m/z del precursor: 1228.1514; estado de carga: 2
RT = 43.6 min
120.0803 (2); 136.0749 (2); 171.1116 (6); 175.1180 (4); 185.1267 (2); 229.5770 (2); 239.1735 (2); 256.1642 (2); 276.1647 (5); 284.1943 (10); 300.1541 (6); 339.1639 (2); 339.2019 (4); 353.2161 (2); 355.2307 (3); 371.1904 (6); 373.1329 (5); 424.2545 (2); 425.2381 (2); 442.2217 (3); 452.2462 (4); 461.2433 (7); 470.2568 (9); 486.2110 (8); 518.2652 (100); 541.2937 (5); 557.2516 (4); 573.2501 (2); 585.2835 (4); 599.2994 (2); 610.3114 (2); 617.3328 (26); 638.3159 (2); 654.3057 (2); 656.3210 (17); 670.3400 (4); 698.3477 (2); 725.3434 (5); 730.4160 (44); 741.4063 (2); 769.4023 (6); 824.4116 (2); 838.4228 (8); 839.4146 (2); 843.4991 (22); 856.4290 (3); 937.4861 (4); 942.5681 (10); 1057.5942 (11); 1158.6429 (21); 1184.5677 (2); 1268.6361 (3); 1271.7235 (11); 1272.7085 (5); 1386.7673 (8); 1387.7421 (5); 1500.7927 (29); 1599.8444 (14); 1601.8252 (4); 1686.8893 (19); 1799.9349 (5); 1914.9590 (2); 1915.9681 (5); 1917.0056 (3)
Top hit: VALADADLSVNDITDVILVGGQTR
Reliability: 0.99
Runners-up: none
Modified residues: none
Molecular formula: C105H179N29O38
Monoisotopic mass: 2454.2966 Da
Bond coverage: 20 of 23
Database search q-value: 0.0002
Source protein: Chaperone protein DnaK (dnaK, O34241)
Protein positions: 321-344
Organism: Vibrio cholerae
Order not fixed by the main ion series: V1-A2, N11-D12, G21-Q22
Peak identities:
120.0803 (2) [unknown]; 136.0749 (2) [unknown]; 171.1116 (6) [b2]; 175.1180 (4) [y1]; 185.1267 (2) [int AL]; 229.5770 (2) [unknown]; 239.1735 (2) [unknown]; 256.1642 (2) [int ALA]; 276.1647 (5) [y2]; 284.1943 (10) [b3]; 300.1541 (6) [int LAD]; 339.1639 (2) [unknown]; 339.2019 (4) [unknown]; 353.2161 (2) [unknown]; 355.2307 (3) [b4]; 371.1904 (6) [int ALAD]; 373.1329 (5) [int ADAD]; 424.2545 (2) [unknown]; 425.2381 (2) [unknown]; 442.2217 (3) [unknown]; 452.2462 (4) [b5-H2O]; 461.2433 (7) [y4]; 470.2568 (9) [b5]; 486.2110 (8) [unknown]; 518.2652 (100) [y5]; 541.2937 (5) [b6]; 557.2516 (4) [unknown]; 573.2501 (2) [unknown]; 585.2835 (4) [unknown]; 599.2994 (2) [unknown]; 610.3114 (2) [unknown]; 617.3328 (26) [y6]; 638.3159 (2) [b7-H2O]; 654.3057 (2) [unknown]; 656.3210 (17) [b7]; 670.3400 (4) [unknown]; 698.3477 (2) [unknown]; 725.3434 (5) [unknown]; 730.4160 (44) [y7]; 741.4063 (2) [a8]; 769.4023 (6) [b8]; 824.4116 (2) [unknown]; 838.4228 (8) [b9-H2O]; 839.4146 (2) [unknown]; 843.4991 (22) [y8]; 856.4290 (3) [b9]; 937.4861 (4) [b10-H2O]; 942.5681 (10) [y9]; 1057.5942 (11) [y10]; 1158.6429 (21) [y11]; 1184.5677 (2) [b12]; 1268.6361 (3) [unknown]; 1271.7235 (11) [y12]; 1272.7085 (5) [unknown]; 1386.7673 (8) [unknown]; 1387.7421 (5) [unknown]; 1500.7927 (29) [y14]; 1599.8444 (14) [unknown]; 1601.8252 (4) [unknown]; 1686.8893 (19) [y16]; 1799.9349 (5) [unknown]; 1914.9590 (2) [unknown]; 1915.9681 (5) [unknown]; 1917.0056 (3) [unknown]

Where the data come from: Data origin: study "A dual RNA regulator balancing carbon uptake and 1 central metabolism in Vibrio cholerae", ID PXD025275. The sample is from Vibrio cholerae O1 biovar El Tor str. N16961. Conditions of this sample: material: cell lysate immunoprecipitate; genotype: wild type with SPA-tagged vcdP over-expression plasmid; treatment: anti-FLAG pull-down; medium: LB; time: mid-log phase. Peptides were produced with trypsin as the protease. The peptide ions were fragmented by HCD; the mass spectrometer was Q Exactive Plus.